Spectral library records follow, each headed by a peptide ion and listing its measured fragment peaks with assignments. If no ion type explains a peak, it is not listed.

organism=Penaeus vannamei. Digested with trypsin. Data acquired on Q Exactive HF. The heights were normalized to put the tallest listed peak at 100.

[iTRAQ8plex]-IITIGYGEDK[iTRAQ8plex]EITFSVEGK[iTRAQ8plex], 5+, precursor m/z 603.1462
pk 451.313 100 <y1>; pk 418.293 85 <b1>; pk 508.337 69 <y2>; pk 136.075 66 <imm. Y>
pk 637.379 60 <y3>; pk 531.378 43 <b2>; pk 632.426 39 <b3>; pk 614.416 39 <b3-18>
pk 102.055 22 <imm. E>; pk 802.537 17 <b5>; pk 736.452 13 <y4>; pk 823.476 12 <y5>
pk 619.370 12 <y3-18>
How sure: 99%